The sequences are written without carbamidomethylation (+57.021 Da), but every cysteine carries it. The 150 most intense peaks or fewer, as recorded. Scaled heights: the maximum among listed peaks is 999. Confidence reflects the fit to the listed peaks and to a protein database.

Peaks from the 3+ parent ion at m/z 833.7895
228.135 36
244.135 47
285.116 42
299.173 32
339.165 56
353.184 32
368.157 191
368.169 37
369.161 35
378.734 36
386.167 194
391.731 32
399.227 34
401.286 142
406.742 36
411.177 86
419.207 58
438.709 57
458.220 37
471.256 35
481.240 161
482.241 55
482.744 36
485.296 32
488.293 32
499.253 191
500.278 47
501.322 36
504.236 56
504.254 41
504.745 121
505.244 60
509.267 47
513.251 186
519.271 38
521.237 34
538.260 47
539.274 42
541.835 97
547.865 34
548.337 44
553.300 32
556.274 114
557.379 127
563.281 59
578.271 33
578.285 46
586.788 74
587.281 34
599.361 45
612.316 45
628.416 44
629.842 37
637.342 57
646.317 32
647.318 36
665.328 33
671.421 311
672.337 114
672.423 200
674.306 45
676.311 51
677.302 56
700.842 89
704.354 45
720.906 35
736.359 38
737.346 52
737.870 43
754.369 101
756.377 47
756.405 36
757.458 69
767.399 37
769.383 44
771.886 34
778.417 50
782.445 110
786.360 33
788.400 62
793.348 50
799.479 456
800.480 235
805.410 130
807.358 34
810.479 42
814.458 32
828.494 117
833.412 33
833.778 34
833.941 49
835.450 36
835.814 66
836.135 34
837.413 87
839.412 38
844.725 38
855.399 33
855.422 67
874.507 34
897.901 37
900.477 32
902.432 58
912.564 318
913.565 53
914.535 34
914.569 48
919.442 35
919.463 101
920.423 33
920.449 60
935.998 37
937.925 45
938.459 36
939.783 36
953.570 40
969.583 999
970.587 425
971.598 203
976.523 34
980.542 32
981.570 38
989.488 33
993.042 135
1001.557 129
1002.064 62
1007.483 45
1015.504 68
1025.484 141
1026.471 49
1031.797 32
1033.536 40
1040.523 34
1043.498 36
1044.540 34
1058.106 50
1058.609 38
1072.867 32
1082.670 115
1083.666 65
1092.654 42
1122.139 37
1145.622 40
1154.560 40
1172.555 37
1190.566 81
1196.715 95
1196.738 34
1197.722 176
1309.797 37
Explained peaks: 401.286 y3 +LLR, 557.379 y5 +GV, 671.421 y6 +N, 799.479 y7 +Q, 912.564 y8 +L, 969.583 y9 +G, 485.296 y9^2, 1082.670 y10 +I, 541.835 y10^2, 1196.715 y11 +N, 1309.797 y12 +L, 386.167 b3 +EQQ, 499.253 b4 +I, 556.274 b5 +G, 754.369 b7 +PT, 855.422 b8 +T, 1043.498 b10 +TS, 1190.566 b11 +F, 782.445 y7-NH3, 391.731 y7-NH3^2, 814.458 y15-NH3^2, 368.157 b3-H2O, 481.240 b4-H2O, 538.260 b5-H2O, 736.359 b7-H2O, 737.346 b7-NH3, 837.413 b8-H2O, 938.459 b9-H2O, 1025.484 b10-H2O, 1026.471 b10-NH3, 1172.555 b11-H2O, 471.256 a4, 1015.504 a10, 228.135 int(LN), 299.173 int(QIG), 369.161 b3-H2O 13C, 482.241 b4-H2O 13C, 672.423 y6 13C, 800.480 y7 13C, 913.565 y8 13C, 914.569 y8 13C2, 970.587 y9 13C, 971.598 y9 13C2, 1083.666 y10 13C
First choice: EQQIGPTTTSFLNIGLQNGVLLR (0.99)
Molecular formula: C110H183N31O35
Bond coverage: 15 of 22
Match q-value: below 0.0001
Order not fixed by the main ion series: E1-Q3, P6-T7, T9-S10, G19-V20, L21-R23

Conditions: The sample was prepared from Adineta vaga. The sample: material: whole animal soluble protein extract. Enzyme used for proteolysis: trypsin. Acquisition was done on timsTOF Pro.